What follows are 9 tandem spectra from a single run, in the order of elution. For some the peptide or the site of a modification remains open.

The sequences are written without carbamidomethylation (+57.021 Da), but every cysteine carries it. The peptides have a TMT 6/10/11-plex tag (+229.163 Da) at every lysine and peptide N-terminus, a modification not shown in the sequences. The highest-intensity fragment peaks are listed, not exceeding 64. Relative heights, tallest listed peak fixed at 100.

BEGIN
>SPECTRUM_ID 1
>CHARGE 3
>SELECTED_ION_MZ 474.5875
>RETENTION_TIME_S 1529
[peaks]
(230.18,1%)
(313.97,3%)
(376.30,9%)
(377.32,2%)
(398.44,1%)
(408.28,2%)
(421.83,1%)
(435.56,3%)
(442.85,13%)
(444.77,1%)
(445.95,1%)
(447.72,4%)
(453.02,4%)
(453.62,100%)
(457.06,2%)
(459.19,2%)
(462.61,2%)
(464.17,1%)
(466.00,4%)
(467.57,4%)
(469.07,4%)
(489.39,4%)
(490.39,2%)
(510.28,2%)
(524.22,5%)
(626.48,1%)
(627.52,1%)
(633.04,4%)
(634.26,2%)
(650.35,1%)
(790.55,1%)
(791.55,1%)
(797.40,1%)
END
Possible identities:
* M[Oxidation]CQMHLK (prob. 80%)
* MCQM[Oxidation]HLK (prob. 15%)
Protein: Isoform E47 of Transcription factor E2-alpha (TCF3, P15923-2)
Peak annotations for the first candidate: {"313.97": "y3++", "376.30": "y1", "442.85": "y5++", "467.57": "b5++", "489.39": "y2"}

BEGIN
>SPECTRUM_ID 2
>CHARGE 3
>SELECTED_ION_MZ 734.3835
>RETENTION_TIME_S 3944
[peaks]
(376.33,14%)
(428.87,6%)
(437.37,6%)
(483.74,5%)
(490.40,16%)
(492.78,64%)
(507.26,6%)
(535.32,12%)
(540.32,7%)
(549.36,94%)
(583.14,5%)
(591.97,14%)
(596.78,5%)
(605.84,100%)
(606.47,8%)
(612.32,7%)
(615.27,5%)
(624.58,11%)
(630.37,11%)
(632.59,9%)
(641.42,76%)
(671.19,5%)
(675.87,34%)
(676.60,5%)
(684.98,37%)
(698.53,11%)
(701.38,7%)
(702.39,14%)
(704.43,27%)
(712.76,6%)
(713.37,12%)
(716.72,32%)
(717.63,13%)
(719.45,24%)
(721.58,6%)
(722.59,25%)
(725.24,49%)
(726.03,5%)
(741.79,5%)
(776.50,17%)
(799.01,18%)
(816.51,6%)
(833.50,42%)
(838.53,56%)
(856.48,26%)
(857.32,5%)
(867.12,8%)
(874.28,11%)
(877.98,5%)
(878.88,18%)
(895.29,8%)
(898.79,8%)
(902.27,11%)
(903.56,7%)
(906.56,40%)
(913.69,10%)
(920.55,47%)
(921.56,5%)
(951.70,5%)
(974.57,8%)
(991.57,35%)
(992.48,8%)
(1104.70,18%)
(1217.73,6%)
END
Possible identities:
* WSTDHQLLASGGNDNK (prob. 99%)
Bonds covered: 10 of 15
Protein: Fizzy-related protein homolog (FZR1, Q9UM11)
Peak annotations: {"376.33": "y1", "428.87": "b5++", "490.40": "y2", "492.78": "b6++", "549.36": "b7++", "605.84": "b8++", "632.59": "b9-H2O++", "641.42": "b9++", "684.98": "b10++", "702.39": "y4-NH3 or b4-NH3", "704.43": "b11-H2O++", "713.37": "b11++", "719.45": "y4 or b4", "776.50": "y5", "799.01": "b13++", "816.51": "y6-NH3", "833.50": "y6", "838.53": "b5-H2O", "856.48": "b5 or b14++", "903.56": "y7-NH3", "913.69": "b15++", "920.55": "y7", "921.56": "y7 isotope", "974.57": "y8-NH3", "991.57": "y8", "992.48": "y8 isotope", "1104.70": "y9", "1217.73": "y10"}

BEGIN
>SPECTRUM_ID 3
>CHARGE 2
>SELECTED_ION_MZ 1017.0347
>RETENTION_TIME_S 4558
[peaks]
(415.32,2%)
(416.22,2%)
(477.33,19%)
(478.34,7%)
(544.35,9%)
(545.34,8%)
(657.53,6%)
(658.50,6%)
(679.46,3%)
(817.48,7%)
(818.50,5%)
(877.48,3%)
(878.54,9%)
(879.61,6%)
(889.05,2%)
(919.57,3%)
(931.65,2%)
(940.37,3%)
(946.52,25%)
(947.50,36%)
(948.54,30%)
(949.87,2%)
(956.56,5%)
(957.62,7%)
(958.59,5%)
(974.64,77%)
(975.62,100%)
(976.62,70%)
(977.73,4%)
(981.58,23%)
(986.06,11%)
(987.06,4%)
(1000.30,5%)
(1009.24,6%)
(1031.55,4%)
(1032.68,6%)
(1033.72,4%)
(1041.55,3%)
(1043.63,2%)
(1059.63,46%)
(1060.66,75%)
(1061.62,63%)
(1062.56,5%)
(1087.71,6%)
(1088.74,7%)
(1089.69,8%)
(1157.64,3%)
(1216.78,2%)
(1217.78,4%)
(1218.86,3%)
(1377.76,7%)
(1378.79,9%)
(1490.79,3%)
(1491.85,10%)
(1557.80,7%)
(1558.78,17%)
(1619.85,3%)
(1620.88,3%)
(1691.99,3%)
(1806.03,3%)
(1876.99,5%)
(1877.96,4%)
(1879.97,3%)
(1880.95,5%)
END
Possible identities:
* NAELCEIPPTSDTK (prob. 99%)
Bonds covered: 9 of 13
Protein: UBX domain-containing protein 4 (UBXN4, Q92575)
Peak annotations: {"415.32": "b2", "477.33": "y2", "478.34": "y2 isotope", "544.35": "b3", "657.53": "b4", "679.46": "y4", "817.48": "b5", "877.48": "y6", "946.52": "b6", "956.56": "y7-H2O", "957.62": "y7-NH3", "958.59": "y7-NH3 isotope", "974.64": "y7", "1041.55": "b7-H2O", "1059.63": "b7", "1087.71": "y8", "1216.78": "y9"}

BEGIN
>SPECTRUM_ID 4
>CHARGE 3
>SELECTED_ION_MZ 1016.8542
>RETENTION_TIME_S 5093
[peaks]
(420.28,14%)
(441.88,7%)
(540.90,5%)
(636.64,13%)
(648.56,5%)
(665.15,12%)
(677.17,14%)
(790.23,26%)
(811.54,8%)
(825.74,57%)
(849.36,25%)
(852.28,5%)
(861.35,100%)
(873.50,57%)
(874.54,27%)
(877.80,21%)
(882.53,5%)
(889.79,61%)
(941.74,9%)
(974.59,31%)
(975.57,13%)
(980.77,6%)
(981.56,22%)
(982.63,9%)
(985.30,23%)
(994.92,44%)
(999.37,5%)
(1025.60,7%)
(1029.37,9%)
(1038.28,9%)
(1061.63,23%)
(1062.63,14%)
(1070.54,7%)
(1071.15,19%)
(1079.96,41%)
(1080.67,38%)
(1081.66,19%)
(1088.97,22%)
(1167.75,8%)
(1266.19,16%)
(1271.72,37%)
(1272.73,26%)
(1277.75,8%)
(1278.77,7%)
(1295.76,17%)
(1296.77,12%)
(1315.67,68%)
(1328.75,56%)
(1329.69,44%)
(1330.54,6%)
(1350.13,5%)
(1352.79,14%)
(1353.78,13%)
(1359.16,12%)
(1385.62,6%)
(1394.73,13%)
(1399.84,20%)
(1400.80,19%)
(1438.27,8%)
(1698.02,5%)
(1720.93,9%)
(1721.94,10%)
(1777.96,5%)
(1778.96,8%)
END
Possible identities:
* HTVEDAVVSQGPEAAGPLSTPQEVSASR (prob. 99%)
Bonds covered: 16 of 27
Protein: Ankyrin repeat domain-containing protein 27 (ANKRD27, Q96NW4)
Peak annotations: {"420.28": "y4", "441.88": "b6++", "540.90": "b8++", "636.64": "y12++", "665.15": "y13++", "677.17": "b11++", "790.23": "b13++", "811.54": "b5", "825.74": "b14++", "849.36": "y17++", "861.35": "b15++", "873.50": "y8", "874.54": "y8 isotope", "877.80": "y18++", "882.53": "b6", "889.79": "b16++", "941.74": "y19++", "974.59": "y9", "975.57": "y9 isotope", "981.56": "b7", "982.63": "b7 isotope", "985.30": "y20++", "994.92": "b18++", "1025.60": "y21-H2O++", "1029.37": "b19-H2O++", "1038.28": "b19++", "1061.63": "y10", "1080.67": "b8", "1081.66": "b8 isotope", "1088.97": "b20++", "1167.75": "b9", "1271.72": "y12", "1272.73": "y12 isotope", "1277.75": "b10-H2O", "1295.76": "b10", "1296.77": "b10 isotope", "1315.67": "b24++", "1328.75": "y13", "1329.69": "y13 isotope", "1352.79": "b11", "1353.78": "b11 isotope", "1359.16": "b25++", "1399.84": "y14", "1400.80": "y14 isotope", "1720.93": "b15", "1721.94": "b15 isotope", "1777.96": "b16"}

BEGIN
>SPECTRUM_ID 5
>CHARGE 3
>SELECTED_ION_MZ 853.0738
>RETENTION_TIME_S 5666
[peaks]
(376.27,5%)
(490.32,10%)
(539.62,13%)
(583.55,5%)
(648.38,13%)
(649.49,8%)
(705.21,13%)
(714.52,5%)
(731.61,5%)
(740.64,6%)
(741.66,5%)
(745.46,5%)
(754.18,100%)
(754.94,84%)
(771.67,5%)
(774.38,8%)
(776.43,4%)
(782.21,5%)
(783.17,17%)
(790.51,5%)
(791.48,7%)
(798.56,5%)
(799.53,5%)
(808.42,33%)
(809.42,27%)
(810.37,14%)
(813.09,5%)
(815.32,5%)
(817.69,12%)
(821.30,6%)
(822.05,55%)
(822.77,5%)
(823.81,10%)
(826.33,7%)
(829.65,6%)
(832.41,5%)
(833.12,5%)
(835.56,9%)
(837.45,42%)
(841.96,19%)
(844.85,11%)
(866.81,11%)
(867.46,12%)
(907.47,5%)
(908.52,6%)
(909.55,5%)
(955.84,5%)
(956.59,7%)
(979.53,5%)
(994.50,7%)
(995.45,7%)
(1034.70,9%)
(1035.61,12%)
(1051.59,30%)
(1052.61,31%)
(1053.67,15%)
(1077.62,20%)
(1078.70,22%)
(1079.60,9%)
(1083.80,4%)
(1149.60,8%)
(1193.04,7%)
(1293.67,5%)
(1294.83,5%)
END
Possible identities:
* LYNEDNVSENVGSVCGTDLSR (prob. 90%)
Bonds covered: 8 of 20
Protein: Cyclin-I (CCNI, Q14094)
Peak annotations: {"490.32": "y4", "648.38": "y6", "754.18": "b11++", "791.48": "y7-NH3", "808.42": "y7", "907.47": "y8", "994.50": "y9", "1034.70": "b17++", "1051.59": "y10", "1077.62": "b7", "1293.67": "b9"}

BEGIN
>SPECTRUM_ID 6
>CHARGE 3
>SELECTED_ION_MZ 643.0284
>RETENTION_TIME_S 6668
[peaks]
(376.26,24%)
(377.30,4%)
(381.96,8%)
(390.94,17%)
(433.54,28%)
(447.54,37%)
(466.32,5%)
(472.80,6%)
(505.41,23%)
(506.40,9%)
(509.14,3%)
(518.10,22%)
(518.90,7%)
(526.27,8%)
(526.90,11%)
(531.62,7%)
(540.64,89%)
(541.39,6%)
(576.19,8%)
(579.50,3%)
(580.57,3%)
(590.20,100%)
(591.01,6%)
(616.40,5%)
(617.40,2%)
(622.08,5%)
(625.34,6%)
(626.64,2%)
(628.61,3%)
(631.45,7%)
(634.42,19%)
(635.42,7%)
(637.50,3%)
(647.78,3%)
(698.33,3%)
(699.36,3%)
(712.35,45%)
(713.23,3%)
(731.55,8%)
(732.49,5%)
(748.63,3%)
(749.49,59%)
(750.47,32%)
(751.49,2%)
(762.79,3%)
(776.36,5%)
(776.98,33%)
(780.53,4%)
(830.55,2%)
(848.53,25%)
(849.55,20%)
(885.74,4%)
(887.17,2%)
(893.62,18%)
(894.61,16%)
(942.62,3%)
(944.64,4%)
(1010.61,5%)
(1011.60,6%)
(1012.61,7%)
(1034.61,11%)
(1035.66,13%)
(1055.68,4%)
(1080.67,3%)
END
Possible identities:
* VHLGSGIWVDEEK (prob. 99%)
Bonds covered: 9 of 12
Protein: BEN domain-containing protein 5 (BEND5, Q7L4P6)
Peak annotations: {"376.26": "y1", "377.30": "y1 isotope", "381.96": "b6-H2O++", "390.94": "b6++", "447.54": "b7++", "466.32": "b2", "505.41": "y2", "506.40": "y2 isotope", "518.10": "y6++", "540.64": "b8++", "579.50": "b3", "590.20": "b9++", "616.40": "y3-H2O", "634.42": "y3", "635.42": "y3 isotope", "712.35": "b11++", "749.49": "y4", "750.47": "y4 isotope", "780.53": "b6", "830.55": "y5-H2O", "848.53": "y5", "893.62": "b7", "1034.61": "y6"}

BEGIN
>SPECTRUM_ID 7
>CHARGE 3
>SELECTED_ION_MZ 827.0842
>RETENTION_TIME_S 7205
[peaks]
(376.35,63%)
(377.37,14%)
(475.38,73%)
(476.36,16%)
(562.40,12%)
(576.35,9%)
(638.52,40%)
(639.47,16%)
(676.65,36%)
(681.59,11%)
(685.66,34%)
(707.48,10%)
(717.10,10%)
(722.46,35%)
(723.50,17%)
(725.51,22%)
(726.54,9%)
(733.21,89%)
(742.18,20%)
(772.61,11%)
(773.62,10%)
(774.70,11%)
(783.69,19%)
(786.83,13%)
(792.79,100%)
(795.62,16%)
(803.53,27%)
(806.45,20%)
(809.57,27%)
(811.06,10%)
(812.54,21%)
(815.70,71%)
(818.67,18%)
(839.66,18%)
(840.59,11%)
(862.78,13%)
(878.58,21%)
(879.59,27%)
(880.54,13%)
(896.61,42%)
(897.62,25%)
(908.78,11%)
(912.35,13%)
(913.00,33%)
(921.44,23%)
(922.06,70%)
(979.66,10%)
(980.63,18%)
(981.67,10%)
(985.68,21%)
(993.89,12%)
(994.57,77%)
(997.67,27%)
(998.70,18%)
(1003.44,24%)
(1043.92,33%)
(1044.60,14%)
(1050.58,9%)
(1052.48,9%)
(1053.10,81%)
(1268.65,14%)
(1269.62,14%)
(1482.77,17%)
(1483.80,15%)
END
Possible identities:
* FGQCPGSSSMTLTGNSYVK (prob. 99%)
Bonds covered: 12 of 18
Protein: Protocadherin Fat 1 (FAT1, Q14517)
Peak annotations: {"376.35": "y1", "475.38": "y2", "476.36": "y2 isotope", "562.40": "b3", "638.52": "y3", "639.47": "y3 isotope", "676.65": "b11-H2O++", "685.66": "b11++", "707.48": "y4-H2O", "722.46": "b4", "723.50": "b4 isotope", "725.51": "y4", "726.54": "y4 isotope", "733.21": "b12-H2O++", "742.18": "b12++", "783.69": "b13-H2O++", "792.79": "b13++", "839.66": "y5", "840.59": "y5 isotope", "879.59": "y15++ or y6-NH3", "896.61": "y6", "897.62": "y6 isotope", "921.44": "b16++", "979.66": "y7-H2O", "980.63": "y7-NH3", "981.67": "y7-NH3 isotope", "997.67": "y7", "998.70": "y7 isotope", "1050.58": "b8", "1052.48": "b18++ or y18++", "1268.65": "b10", "1482.77": "b12", "1483.80": "b12 isotope"}

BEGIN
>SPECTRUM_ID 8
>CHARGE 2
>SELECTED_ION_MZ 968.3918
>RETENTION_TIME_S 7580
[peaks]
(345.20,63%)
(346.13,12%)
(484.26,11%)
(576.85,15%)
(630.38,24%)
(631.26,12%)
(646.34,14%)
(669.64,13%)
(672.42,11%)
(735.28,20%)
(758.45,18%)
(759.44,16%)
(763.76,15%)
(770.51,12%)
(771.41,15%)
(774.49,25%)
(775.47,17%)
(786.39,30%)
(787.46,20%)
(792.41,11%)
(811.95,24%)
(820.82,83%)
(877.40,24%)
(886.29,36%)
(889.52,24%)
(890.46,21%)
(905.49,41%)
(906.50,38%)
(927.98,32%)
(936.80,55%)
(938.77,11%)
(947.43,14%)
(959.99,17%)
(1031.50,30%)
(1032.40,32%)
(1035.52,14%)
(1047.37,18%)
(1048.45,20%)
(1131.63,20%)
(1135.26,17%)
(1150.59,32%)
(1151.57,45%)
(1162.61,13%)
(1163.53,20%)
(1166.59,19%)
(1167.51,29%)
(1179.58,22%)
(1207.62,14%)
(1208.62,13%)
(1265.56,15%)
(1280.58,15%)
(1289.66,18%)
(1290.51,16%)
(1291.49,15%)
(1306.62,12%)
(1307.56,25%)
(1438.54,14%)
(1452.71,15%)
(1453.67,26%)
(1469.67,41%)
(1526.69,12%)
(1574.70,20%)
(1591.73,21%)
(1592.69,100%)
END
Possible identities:
* DPGM[Oxidation]GAMGGMGGGMGGGM[Oxidation]F (prob. 35%)
* DPGMGAM[Oxidation]GGMGGGMGGGM[Oxidation]F (prob. 30%)
* DPGMGAMGGM[Oxidation]GGGMGGGM[Oxidation]F (prob. 10%)
* DPGM[Oxidation]GAMGGMGGGM[Oxidation]GGGMF (prob. 5%)
Peak annotations for the first candidate: {"345.20": "b1", "484.26": "y5", "646.34": "b4", "672.42": "y7", "774.49": "b6", "786.39": "y9", "787.46": "y9 isotope", "877.40": "a7", "905.49": "b7", "1031.50": "y12", "1150.59": "b10", "1162.61": "y13", "1179.58": "a11", "1207.62": "b11", "1208.62": "b11 isotope", "1290.51": "y15", "1291.49": "y15 isotope", "1452.71": "b14", "1591.73": "y18"}

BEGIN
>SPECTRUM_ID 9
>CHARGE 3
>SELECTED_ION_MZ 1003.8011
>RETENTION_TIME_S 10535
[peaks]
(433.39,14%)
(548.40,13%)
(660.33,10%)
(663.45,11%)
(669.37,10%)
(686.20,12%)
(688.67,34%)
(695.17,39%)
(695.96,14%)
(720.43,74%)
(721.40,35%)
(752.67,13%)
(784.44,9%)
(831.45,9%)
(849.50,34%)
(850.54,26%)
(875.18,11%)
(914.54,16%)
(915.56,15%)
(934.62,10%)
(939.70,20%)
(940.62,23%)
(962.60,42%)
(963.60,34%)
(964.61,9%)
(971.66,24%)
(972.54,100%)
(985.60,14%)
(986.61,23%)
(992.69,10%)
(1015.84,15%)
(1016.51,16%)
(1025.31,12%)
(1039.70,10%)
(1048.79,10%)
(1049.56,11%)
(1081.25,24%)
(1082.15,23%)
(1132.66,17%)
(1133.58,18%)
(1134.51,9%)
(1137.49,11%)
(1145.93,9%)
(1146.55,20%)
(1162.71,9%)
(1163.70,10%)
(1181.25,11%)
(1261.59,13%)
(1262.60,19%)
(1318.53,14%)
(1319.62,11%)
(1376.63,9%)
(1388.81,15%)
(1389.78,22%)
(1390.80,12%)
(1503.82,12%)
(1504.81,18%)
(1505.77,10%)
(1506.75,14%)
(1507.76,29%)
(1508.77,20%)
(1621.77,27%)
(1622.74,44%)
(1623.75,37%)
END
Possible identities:
* APSENWAM[Oxidation]EGGMDPESLLEGDDGK (prob. 98%)
Bonds covered: 15 of 23
Protein: DNA (cytosine-5)-methyltransferase 1 (DNMT1, P26358)
Peak annotations: {"433.39": "y2", "548.40": "y3", "663.45": "y4", "688.67": "b11++", "695.17": "y11++", "720.43": "y5", "721.40": "y5 isotope", "752.67": "y12++", "831.45": "y6-H2O", "849.50": "y6", "875.18": "y15++", "914.54": "b6", "939.70": "y16++", "962.60": "y7", "985.60": "b7", "1039.70": "y18-H2O++", "1048.79": "y18++", "1081.25": "b18++", "1132.66": "b8", "1145.93": "b19++", "1162.71": "y9", "1261.59": "b9", "1318.53": "b10", "1319.62": "b10 isotope", "1388.81": "y11", "1503.82": "y12", "1506.75": "b12", "1621.77": "b13"}

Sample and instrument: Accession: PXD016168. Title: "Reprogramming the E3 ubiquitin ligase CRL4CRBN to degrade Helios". Taxon: Homo sapiens. Sample details: run type: fraction series; strain: Jurkat; material: cells; health: T-cell acute lymphoblastic leukemia cell line; time: 4 hours; tmt channels: vehicle (DMSO) x3, ALV1 1 µM, ALV2 1 µM; fraction: 12. Digestion of the proteins employed trypsin. Acquisition details: instrument Orbitrap Fusion Lumos, fragmentation CID. Fragment tolerance: 0.5 m/z.